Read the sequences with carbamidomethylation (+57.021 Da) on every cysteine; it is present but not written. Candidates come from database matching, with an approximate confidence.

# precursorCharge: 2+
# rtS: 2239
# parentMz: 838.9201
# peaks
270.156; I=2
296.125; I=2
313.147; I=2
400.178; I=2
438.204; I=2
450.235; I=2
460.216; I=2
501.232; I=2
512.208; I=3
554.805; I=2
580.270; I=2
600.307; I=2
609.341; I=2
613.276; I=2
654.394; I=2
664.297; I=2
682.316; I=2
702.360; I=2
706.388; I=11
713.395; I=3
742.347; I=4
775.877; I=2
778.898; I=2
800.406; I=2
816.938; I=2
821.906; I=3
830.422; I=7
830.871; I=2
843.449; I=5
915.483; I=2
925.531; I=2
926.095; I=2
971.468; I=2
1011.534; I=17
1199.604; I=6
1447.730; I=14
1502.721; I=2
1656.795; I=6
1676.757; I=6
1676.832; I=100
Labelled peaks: 609.34 [y5] | 706.39 [y6] | 843.45 [y7] | 1011.53 [y9] | 1199.60 [y11] | 600.31 [y11 2+] | 1447.73 [y13] | 971.47 [b9] | 1502.72 [b14] | 313.15 [b3-H2O] | 460.22 [b4-H2O] | 830.42 [precursor-NH3 2+] | 1676.83 [precursor]
Top hit: TQTFSTPAHPSALYR (secure)
PTMs: none
Calculated mass: 1675.8318 Da
Matched intensity: 73%
Bonds covered: 7 of 14
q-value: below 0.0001
Protein: Galectin-3-binding protein A-like (LOC113047552, A0A6P6JXQ4)
Position in protein: 451-465

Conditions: The peptides result from digestion with trypsin. The measurements were made on timsTOF Pro.